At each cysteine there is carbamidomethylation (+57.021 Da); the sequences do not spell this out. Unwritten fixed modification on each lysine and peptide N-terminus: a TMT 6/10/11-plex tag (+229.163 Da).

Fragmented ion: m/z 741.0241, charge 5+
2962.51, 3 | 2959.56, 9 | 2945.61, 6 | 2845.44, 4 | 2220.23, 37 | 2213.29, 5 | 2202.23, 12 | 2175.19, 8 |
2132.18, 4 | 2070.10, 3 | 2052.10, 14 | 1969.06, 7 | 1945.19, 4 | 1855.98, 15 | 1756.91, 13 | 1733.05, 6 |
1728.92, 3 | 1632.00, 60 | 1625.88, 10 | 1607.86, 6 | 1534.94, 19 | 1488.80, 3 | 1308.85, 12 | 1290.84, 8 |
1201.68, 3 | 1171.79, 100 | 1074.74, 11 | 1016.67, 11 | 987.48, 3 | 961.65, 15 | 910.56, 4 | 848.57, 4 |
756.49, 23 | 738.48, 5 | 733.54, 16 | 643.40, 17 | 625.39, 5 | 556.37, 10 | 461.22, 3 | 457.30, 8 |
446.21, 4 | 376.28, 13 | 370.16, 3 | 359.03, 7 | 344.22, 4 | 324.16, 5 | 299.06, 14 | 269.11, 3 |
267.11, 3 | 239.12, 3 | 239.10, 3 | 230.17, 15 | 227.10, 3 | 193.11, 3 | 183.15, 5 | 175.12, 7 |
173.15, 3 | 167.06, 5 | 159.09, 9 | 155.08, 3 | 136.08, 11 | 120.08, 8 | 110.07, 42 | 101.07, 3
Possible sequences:
1. NLVSLPGYQWTHMVITPPEHPLLDKK: 99%
Mods: only the fixed ones
Molecular formula: C164[13C]12H277N38[15N]3O43S
Labelled peaks: {"376.28": "y1", "733.54": "y2", "848.57": "y3", "961.65": "y4", "1074.74": "y5", "1171.79": "y6", "1308.85": "y7", "1534.94": "y9", "1632.00": "y10", "1733.05": "y11", "1945.19": "y13", "2213.29": "y15", "2945.61": "y21", "344.22": "b1", "457.30": "b2", "556.37": "b3", "643.40": "b4", "756.49": "b5", "910.56": "b7", "1201.68": "b9", "1488.80": "b11", "1625.88": "b12", "1756.91": "b13", "1855.98": "b14", "1969.06": "b15", "2070.10": "b16", "1290.84": "y7-18", "625.39": "b4-18", "738.48": "b5-18", "1607.86": "b12-18", "2052.10": "b16-18", "1728.92": "a13", "155.08": "int(PG)", "227.10": "int(PE)", "239.12": "int(TH)", "267.11": "int(EH)", "269.11": "int(HM)", "324.16": "int(PPE)", "370.16": "int(THM)", "446.21": "int(PGYQ)", "461.22": "int(PPEH)", "101.07": "imm Q", "110.07": "imm H", "136.08": "imm Y", "159.09": "imm W", "230.17": "tag ion"}

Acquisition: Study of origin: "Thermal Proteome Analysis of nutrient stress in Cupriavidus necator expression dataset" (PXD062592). In terms of species, the sample is from Cupriavidus necator H16. Experimental condition: strain: H16; material: cells. Enzyme used for proteolysis: trypsin. The instrument used was Q Exactive. Fragments with a clear isotope pattern were recalculated as singly charged ions.